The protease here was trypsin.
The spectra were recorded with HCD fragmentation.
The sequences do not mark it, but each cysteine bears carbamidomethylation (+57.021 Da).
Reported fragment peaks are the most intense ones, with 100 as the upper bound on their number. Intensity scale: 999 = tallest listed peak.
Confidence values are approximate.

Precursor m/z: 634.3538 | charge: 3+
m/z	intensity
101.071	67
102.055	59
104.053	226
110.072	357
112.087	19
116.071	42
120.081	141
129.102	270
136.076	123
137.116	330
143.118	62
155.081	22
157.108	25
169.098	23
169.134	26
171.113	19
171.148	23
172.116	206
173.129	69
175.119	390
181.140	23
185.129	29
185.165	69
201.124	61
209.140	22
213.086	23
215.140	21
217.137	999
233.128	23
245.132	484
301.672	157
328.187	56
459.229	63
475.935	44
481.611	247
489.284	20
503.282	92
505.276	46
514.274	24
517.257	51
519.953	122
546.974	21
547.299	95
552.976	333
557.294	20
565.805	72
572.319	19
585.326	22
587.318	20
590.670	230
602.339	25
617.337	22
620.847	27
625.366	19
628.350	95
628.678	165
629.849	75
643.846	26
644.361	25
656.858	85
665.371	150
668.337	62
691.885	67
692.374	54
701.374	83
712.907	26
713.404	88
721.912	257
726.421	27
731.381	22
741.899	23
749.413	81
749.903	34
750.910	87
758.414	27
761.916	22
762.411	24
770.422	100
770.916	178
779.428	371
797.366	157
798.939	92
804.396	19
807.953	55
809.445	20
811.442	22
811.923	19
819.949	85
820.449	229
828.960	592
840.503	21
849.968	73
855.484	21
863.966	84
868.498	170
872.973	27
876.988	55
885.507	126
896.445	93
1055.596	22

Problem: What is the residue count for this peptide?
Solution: Number of residues: 17.

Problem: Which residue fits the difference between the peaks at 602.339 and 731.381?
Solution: The gap amounts to 129.042; the matching residue is glutamate (E) at residue mass 129.043.

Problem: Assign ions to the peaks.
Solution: y(1) +R 175.119, y(5) 602.339, y(5)(2+) 301.672, y(6) +E 731.381, y(10)(2+) 565.805, y(11)(2+) +K 629.849, y(12)(2+) +A 665.371, y(13)(2+) +L 721.912, y(14)(2+) +D 779.428, y(14)(3+) 519.953, y(15)(2+) +V 828.960, y(15)(3+) 552.976, y(16)(2+) +L 885.507, y(16)(3+) 590.670, b(2) +ML 245.132, b(4) +VD 459.229, b(16)(2+) 863.966, y(1)-H2O 157.108, y(4)-NH3 514.274, y(10)-NH3(2+) 557.294, y(11)-H2O(2+) 620.847, y(12)-NH3(2+) 656.858, y(13)-H2O(2+) 712.907, y(13)-NH3(2+) 713.404, y(14)-H2O(2+) 770.422, y(14)-NH3(2+) 770.916, y(15)-H2O(2+) 819.949, y(15)-NH3(2+) 820.449, y(16)-NH3(2+) 876.988, a(2) 217.137, prec-H2O(3+) 628.350, prec-NH3(3+) 628.678, int LA 185.129, int LVD 328.187, immonium E 102.055, immonium M 104.053, immonium R-NH3 112.087

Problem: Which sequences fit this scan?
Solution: MLVDLAKSRGVEAARER - 99%